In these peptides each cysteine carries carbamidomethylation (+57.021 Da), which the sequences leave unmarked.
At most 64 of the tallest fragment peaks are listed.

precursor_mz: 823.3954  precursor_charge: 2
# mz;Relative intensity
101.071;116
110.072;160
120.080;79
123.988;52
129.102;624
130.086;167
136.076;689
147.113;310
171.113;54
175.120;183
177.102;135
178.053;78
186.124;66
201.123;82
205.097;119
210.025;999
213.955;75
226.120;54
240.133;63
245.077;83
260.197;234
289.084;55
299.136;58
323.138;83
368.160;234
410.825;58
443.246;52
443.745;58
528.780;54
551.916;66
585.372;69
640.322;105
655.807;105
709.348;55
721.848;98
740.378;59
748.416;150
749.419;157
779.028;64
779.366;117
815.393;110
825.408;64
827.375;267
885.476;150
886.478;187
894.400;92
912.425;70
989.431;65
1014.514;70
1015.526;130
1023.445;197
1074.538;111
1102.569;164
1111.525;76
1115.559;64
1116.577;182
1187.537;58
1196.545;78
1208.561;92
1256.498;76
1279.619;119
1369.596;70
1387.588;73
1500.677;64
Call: GFYYTEHGSGSSLLK
Match probability: 99%
Molecular formula: C75H108N18O24 | Theoretical neutral mass: 1644.7784 Da | Precursor mass error: -1.3 ppm | Explained intensity: 38% | Bond coverage: 8 of 14 | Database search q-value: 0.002 | Observed mass: 1644.776 Da | Order not shown by the fragments: G1-F2, G8-L13
Matched peaks: 147.113 -> y1 | 260.197 -> y2 | 748.416 -> y8 | 885.476 -> y9 | 443.246 -> y9(2+) | 1014.514 -> y10 | 1115.559 -> y11 | 205.097 -> b2 | 368.160 -> b3 | 129.102 -> y1-18 | 130.086 -> y1-17 | 177.102 -> a2 | 110.072 -> imm. H | 120.080 -> imm. F | 136.076 -> imm. Y | 443.745 -> y9(2+)+i

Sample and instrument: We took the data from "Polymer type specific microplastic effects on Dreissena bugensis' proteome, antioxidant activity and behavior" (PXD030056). The specimen is from Dreissena rostriformis bugensis. Sample details: material: digestive gland. The digest was prepared with trypsin. Spectra were acquired on Q Exactive HF-X.